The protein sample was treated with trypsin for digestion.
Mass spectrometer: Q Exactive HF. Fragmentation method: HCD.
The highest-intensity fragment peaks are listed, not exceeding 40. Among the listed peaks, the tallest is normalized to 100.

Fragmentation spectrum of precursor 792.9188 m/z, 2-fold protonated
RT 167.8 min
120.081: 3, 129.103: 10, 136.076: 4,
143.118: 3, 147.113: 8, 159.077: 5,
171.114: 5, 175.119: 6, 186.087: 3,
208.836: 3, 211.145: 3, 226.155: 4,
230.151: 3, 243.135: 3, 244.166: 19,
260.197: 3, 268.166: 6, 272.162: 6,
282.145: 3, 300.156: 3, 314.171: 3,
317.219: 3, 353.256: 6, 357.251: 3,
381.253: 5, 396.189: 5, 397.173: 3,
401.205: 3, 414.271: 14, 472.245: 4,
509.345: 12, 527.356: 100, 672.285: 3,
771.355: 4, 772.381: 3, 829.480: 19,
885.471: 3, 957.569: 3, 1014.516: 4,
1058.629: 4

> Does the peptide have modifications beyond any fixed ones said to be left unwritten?
No modifications to list.

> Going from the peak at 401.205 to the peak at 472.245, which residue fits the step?
The separation is 71.040, consistent with alanine (A) at residue mass 71.037.

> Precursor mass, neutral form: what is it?
Take the m/z, subtract 1.00728, multiply what remains by 2, and you get 1583.823 Da.

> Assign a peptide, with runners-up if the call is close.
1. TGLEAVELDDGAAVPK (confidence 0.99)

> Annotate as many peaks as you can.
{"244.166": "y2", "414.271": "y4", "129.103": "y1-H2O", "147.113": "y1", "272.162": "b3", "268.166": "int(AVP)", "159.077": "b2", "472.245": "b5", "226.155": "y2-H2O", "1014.516": "y10", "282.145": "int(GLE-H2O)", "314.171": "int(LEA)", "300.156": "int(GLE)", "772.381": "y8", "885.471": "y9", "401.205": "b4"}

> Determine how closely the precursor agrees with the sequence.
The calculated m/z equals 792.9094; accordingly, the error equals +11.8 ppm.

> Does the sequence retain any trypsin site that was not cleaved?
Missed sites: 0.